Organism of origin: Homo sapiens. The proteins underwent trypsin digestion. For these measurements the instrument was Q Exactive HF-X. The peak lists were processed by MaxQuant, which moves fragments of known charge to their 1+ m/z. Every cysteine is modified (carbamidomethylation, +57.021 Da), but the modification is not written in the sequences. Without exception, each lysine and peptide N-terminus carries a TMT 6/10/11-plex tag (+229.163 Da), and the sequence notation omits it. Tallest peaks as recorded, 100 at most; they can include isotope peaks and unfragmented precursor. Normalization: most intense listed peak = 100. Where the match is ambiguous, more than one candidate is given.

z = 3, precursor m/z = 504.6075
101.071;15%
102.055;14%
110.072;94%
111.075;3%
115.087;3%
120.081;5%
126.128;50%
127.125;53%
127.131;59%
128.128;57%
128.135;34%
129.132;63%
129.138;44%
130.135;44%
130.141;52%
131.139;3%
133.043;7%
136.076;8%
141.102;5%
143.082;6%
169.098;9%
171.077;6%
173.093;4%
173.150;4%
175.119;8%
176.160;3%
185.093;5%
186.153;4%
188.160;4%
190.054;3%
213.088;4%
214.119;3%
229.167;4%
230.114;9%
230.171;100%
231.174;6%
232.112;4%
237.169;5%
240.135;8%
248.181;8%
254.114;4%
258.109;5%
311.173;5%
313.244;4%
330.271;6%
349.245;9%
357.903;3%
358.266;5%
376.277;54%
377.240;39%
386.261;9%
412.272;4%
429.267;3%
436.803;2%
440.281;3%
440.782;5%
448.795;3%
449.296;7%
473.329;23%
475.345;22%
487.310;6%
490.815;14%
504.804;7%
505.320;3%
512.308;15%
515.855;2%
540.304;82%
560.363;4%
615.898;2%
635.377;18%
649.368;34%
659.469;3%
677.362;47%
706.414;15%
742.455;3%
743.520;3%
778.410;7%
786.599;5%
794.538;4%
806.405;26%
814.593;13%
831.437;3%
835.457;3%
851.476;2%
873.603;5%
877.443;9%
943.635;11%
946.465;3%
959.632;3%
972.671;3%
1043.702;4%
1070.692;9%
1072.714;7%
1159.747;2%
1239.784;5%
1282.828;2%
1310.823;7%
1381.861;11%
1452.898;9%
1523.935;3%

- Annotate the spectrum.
  376.28 y1, 475.35 y2, 635.38 y3, 706.41 y4, 835.46 y5, 377.24 b1, 540.30 b2, 677.36 b3, 806.41 b4, 877.44 b5, 358.27 y1-18, 349.25 a1, 512.31 a2, 649.37 a3, 778.41 a4, 102.06 imm. E, 110.07 imm. H, 120.08 imm. F, 133.04 imm. C(cam), 136.08 imm. Y, 230.17 tag ion, 126.13 reporter ion, 127.13 reporter ion, 127.13 reporter ion, 128.13 reporter ion, 128.14 reporter ion, 129.13 reporter ion, 129.14 reporter ion, 130.14 reporter ion, 130.14 reporter ion, 131.14 reporter ion, 111.08 imm. H M+1, 231.17 tag ion M+1

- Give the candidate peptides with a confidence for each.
  FYHEACVK (confident, 99%)

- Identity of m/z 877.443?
  Ion: b5. m/z: 877.443. Corresponds to the first 5 residues (FYHEA), charge 1+.

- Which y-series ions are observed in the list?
  y1, y2, y3, y4 and y5.

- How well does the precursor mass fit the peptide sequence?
  theoretical_mz=504.6075; error=-0.1 ppm.

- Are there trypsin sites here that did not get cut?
  Missed sites: 0.